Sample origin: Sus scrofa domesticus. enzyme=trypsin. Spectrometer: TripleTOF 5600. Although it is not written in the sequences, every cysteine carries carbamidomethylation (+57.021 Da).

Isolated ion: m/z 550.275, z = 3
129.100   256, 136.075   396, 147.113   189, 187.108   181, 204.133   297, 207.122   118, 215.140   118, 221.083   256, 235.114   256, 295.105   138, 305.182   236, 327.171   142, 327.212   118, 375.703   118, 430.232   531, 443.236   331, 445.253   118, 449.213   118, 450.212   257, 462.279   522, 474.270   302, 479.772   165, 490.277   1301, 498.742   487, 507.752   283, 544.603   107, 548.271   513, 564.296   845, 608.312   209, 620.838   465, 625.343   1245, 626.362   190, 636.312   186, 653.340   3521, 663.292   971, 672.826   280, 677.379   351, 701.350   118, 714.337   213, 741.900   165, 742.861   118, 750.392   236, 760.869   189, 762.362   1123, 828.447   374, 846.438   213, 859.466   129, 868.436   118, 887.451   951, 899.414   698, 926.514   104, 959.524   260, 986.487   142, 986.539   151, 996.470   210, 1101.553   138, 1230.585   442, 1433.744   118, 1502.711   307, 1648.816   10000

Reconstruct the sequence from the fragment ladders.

Since the precursor at m/z 550.275 has charge 3+, its neutral mass is 1647.803 Da.

y-ion series, C-terminus onward, starting at 19.018 (water plus a proton):
y1 147.113: +128.095 = K
y2 204.133: +57.020 = G
y3 305.182: +101.049 = T
y5 548.271: +243.089 = a gap, perhaps D + Q, or E + N, or G + W
y6 663.292: +115.021 = D
y7 762.362: +99.070 = V
y8 899.414: +137.052 = H
y9 996.470: +97.056 = P
Subtracting the last y ion from MH+: 652.34 = a stretch of undetermined residues

With a proton (1.007) as the starting point, the b ladder from the N-terminus reads:
b ion 327.212: +326.205 = a stretch of undetermined residues
b ion 490.277: +163.065 = Y
b ion 653.340: +163.063 = Y
b ion 750.392: +97.052 = P
b ion 887.451: +137.059 = H
b ion 986.539: +99.088 = V
b ion 1101.553: +115.014 = D
b ion 1230.585: +129.032 = E
b ion 1502.711: +272.126 = a stretch of undetermined residues
Remainder from the last b ion to MH+ minus water: 128.09 = K

The complement of y 305.182 lies 114.05 from b 1230.585: N

The steps fix {326.205}YYPHVDENTGK, where a mass stands for residues that they leave open.

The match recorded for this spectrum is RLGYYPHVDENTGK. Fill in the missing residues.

RLG weighs 326.207, for the gap of 326.205.
The whole peptide comes to 1647.801 Da, against 1647.803 measured.

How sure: 99%
Annotation:
  136.075 immonium Y
  147.113 y1
  187.108 y2-NH3
  204.133 y2
  305.182 y3
  327.171 b5++
  327.212 b3
  375.703 b6++
  449.213 int. PHVD
  450.212 y8++
  462.279 a4
  490.277 b4
  498.742 y9++
  544.603 p-NH3+++
  548.271 y5
  625.343 a5
  636.312 b5-NH3
  653.340 b5
  663.292 y6
  672.826 b11++
  714.337 b12-H2O++
  742.861 b13-H2O++
  750.392 b6
  762.362 y7
  887.451 b7
  899.414 y8
  986.539 b8
  996.470 y9
  1101.553 b9
  1230.585 b10
  1502.711 b13
  1648.816 p